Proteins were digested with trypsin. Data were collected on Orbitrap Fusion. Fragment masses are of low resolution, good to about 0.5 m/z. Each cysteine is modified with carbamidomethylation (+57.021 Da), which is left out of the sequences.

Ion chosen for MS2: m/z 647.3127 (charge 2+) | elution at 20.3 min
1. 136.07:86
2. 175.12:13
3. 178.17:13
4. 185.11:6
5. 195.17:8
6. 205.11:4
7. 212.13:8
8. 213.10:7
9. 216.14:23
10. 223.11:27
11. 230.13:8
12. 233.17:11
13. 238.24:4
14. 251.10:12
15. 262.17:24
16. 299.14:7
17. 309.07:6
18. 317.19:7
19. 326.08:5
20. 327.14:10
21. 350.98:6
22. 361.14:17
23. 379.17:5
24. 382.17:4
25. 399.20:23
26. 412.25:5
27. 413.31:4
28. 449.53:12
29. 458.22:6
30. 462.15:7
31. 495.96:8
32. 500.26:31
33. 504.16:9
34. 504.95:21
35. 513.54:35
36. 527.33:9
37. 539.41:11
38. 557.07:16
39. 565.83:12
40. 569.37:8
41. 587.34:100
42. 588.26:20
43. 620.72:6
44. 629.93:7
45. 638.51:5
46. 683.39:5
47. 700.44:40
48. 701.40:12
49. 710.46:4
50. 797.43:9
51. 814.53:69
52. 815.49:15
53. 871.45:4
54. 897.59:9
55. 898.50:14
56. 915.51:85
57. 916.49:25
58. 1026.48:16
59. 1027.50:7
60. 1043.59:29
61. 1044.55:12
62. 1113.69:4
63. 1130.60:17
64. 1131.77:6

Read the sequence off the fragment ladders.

The 2+ precursor ion, m/z 647.3127, has neutral mass 1292.611 Da.

The y ladder begins at 19.018 (water plus a proton) and is read from the C-terminus:
y1 175.12: +156.10 = R
y2 262.17: +87.05 = S
y3 399.20: +137.03 = H
y4 500.26: +101.06 = T
y5 587.34: +87.08 = S
y6 700.44: +113.10 = L/I
y7 814.53: +114.09 = N
y8 915.51: +100.98 = T
y9 1043.59: +128.08 = K/Q
y10 1130.60: +87.01 = S
What remains between the final y ion and the whole peptide (MH+)? 163.02 = Y

We read the b series from the N-terminus, starting from a proton (1.007):
b2 251.10: +250.09 = a gap that may be H + L/I, or S + Y (this step gives no order)
b3 379.17: +128.07 = K/Q

The matching peptide is YSQTNLSTHSR; 1292.611 Da is its calculated mass. The ladders do not distinguish L from I or K from Q.

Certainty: 0.99
Peaks accounted for:
- 175.12: y1
- 262.17: y2
- 399.20: y3
- 500.26: y4
- 587.34: y5
- 700.44: y6
- 350.98: y6²⁺
- 814.53: y7
- 915.51: y8
- 458.22: y8²⁺
- 1043.59: y9
- 1130.60: y10
- 565.83: y10²⁺
- 251.10: b2
- 379.17: b3
- 382.17: y3-NH3
- 569.37: y5-H2O
- 683.39: y6-NH3
- 797.43: y7-NH3
- 897.59: y8-H2O
- 898.50: y8-NH3
- 1026.48: y9-NH3
- 513.54: y9-H2O²⁺
- 1113.69: y10-NH3
- 233.17: b2-H2O
- 361.14: b3-H2O
- 462.15: b4-H2O
- 223.11: a2
- 638.51: prec-H2O²⁺
- 588.26: y5 13C
- 701.40: y6 13C
- 815.49: y7 13C
- 916.49: y8 13C
- 1027.50: y9-NH3 13C
- 1044.55: y9 13C
- 1131.77: y10 13C